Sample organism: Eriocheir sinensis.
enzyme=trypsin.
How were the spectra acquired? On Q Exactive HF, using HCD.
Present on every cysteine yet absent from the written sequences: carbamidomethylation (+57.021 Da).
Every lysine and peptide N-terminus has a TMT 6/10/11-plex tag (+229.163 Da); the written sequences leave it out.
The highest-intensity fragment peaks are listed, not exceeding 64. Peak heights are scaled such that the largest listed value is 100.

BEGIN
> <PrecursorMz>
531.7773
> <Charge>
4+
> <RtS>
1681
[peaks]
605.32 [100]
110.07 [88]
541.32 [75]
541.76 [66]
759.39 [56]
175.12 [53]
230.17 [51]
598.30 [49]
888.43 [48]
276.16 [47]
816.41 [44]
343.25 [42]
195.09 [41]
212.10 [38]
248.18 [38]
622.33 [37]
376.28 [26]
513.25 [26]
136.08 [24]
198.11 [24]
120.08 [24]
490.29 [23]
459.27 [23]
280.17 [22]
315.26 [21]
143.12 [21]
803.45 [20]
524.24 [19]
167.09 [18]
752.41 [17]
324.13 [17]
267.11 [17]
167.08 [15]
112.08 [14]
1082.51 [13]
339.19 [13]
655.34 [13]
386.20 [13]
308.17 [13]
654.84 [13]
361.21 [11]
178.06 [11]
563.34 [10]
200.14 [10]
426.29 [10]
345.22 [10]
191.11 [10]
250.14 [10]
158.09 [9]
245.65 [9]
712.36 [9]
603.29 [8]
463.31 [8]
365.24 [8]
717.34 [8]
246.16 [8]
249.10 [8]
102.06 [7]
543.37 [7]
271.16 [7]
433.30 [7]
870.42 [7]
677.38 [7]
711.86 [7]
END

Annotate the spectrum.
y1 175.12, y2 246.16, y3 345.22, y4 459.27, y5 622.33, y6 759.39, y7 888.43, y8++ 513.25, y9 1082.51, y9++ 541.76, y10++ 598.30, y11++ 654.84, b1 343.25, b2 490.29, b3 605.32, b5 816.41, y1-NH3 158.09, y7-H2O 870.42, b2-CH4SO 426.29, b3-CH4SO 541.32, b5-CH4SO 752.41, a1 315.26, internal GH-CO 167.09, internal GH 195.09, internal PN 212.10, internal HE-H2O 249.10, internal HE 267.11, internal IGH 308.17, internal GHE 324.13, E immonium 102.06, H immonium 110.07, Y immonium 136.08, tag ion 230.17, y11++ isotope 655.34

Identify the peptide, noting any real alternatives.
IM[Oxidation]DPNIIGHEHYNVAR (99%)